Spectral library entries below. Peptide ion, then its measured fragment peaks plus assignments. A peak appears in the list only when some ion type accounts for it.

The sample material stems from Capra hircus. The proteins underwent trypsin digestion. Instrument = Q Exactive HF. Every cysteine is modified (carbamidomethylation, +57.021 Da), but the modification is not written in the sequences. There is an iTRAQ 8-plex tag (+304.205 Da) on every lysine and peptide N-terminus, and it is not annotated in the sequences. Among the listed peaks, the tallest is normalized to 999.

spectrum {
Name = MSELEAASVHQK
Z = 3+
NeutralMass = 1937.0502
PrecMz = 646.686
101.071:41 (immonium Q);
102.055:182 (immonium E);
110.071:999 (immonium H);
217.081:35 (internal-SE);
266.125:72 (internal-HQ);
305.209:188 (tag ion);
358.719:160 (y3++);
408.254:50 (y4++);
436.252:173 (b1);
451.314:361 (y1);
523.281:58 (b2);
561.363:74 (y2-H2O);
562.349:166 (y2-NH3);
579.377:133 (y2);
652.324:310 (b3);
716.429:124 (y3);
765.408:180 (b4);
894.449:292 (b5);
965.485:141 (b6);
1036.526:86 (b7);
1105.536:115 (b8-H2O);
1123.557:82 (b8)
}
Chance of being right: 99%